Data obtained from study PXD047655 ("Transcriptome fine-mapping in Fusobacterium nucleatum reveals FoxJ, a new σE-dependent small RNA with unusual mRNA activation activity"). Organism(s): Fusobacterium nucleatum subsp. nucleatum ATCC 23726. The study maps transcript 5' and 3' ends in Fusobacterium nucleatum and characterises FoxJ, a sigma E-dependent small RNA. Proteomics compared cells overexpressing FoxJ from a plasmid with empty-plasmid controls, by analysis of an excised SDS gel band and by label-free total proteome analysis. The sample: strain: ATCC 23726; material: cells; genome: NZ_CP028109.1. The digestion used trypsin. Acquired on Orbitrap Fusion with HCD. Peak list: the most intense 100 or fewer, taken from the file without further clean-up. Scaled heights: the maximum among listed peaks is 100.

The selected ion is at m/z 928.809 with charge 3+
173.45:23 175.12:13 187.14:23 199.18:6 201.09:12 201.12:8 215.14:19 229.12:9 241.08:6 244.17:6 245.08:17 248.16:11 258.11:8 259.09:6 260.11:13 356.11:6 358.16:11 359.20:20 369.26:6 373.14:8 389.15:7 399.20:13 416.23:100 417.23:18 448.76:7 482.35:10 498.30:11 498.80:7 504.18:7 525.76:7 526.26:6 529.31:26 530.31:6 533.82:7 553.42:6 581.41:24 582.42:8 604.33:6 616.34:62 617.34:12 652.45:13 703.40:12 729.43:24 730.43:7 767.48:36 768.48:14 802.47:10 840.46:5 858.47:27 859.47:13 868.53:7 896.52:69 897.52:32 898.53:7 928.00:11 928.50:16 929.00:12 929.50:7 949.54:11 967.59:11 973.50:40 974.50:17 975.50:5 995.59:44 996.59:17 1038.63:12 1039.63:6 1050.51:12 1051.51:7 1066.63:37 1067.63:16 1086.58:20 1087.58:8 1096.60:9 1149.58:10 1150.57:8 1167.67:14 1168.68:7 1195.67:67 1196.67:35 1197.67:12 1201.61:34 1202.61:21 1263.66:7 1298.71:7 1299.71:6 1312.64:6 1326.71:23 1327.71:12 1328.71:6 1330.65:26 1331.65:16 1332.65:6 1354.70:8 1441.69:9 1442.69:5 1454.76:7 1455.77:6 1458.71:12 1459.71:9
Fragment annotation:
ion	m/z
y4	416.23
b8	896.52
b11	1195.67
y6	616.34
b9	995.59
y9	973.50
b10	1066.63
b7	767.48
b11 M+1	1196.67
y11	1201.61
b8 M+1	897.52
y8	858.47
y12	1330.65
y5	529.31
y7	729.43
b5	581.41
b12	1326.71
y11 M+1	1202.61
y3	359.20
y10	1086.58
y4 M+1	417.23
DE internal	245.08
y9 M+1	974.50
b9 M+1	996.59
y12 M+1	1331.65
b10 M+1	1067.63
b7 M+1	768.48
a11	1167.67
y8 M+1	859.47
y4-NH3	399.20
MQ internal	260.11
y1	175.12
b6	652.45
y6 M+1	617.34
a10	1038.63
y13	1458.71
b11 M+2	1197.67
b12 M+1	1327.71
AE internal	201.09
a9	967.59
EDL internal	358.16
b9²⁺	498.30
b4	482.35
y13-NH3	1441.69
EV internal	229.12
y13 M+1	1459.71
y10 M+1	1087.58
b5 M+1	582.42
LS internal	201.12
QE internal	258.11
QED internal	373.14
a11 M+1	1168.68
b10²⁺	533.82
MQED internal	504.18
b13	1454.76
a12	1298.71
b8²⁺	448.76
EMQ internal	389.15
y7 M+1	730.43
a8	868.53
b9²⁺ M+1	498.80
b8 M+2	898.53
a10 M+1	1039.63
y12 M+2	1332.65
y5 M+1	530.31
y12-H2O	1312.64
b13 M+1	1455.77
b3	369.26
a5	553.42
b12 M+2	1328.71
a12 M+1	1299.71
y9 M+2	975.50
y8-H2O	840.46
y13-NH3 M+1	1442.69
Possible peptides:
1) RLVLVADEVAEMQEDLDELSIGPSR (0.99)
Theoretical neutral mass: 2783.4011 Da
Intensity explained: 83%
Protein's organism: Fusobacterium nucleatum
Measured neutral mass: 2783.405 Da